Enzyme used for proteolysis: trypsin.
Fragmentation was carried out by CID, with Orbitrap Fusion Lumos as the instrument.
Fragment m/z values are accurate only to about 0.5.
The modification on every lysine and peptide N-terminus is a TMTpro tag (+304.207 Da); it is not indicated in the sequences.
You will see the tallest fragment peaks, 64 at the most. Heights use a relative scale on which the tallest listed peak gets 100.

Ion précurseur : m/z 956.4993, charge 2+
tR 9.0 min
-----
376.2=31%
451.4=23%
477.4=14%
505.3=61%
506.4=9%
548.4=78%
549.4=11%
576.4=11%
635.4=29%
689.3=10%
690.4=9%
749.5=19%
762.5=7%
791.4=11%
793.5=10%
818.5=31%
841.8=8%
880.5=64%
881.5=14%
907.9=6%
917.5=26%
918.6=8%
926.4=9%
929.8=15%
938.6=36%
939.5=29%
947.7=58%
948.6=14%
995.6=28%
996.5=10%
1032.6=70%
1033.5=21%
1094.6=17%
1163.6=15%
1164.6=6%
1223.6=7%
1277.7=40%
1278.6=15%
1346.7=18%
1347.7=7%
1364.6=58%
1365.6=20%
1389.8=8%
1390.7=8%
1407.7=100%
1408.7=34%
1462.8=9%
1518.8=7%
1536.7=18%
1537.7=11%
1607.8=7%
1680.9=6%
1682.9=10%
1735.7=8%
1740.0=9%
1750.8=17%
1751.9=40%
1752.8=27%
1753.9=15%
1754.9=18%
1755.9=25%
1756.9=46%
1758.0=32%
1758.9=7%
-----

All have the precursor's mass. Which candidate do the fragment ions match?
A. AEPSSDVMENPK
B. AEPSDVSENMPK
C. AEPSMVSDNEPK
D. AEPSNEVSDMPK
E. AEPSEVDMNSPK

E fits best.

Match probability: 99%
Assignments:
376.2	b1
451.4	y1
477.4	a2
505.3	b2
506.4	b2+i
548.4	y2
549.4	y2+i
635.4	y3
689.3	b4
749.5	y4
818.5	b5
880.5	y5
881.5	y5+i
917.5	b6
918.6	b6+i
947.7	precursor-H2O^2
995.6	y6
996.5	y6+i
1032.6	b7
1033.5	b7+i
1094.6	y7
1163.6	b8
1164.6	b8+i
1223.6	y8
1277.7	b9
1278.6	b9+i
1346.7	b10-H2O
1364.6	b10
1365.6	b10+i
1389.8	y10-H2O
1407.7	y10
1408.7	y10+i
1518.8	y11-H2O
1536.7	y11
1537.7	y11+i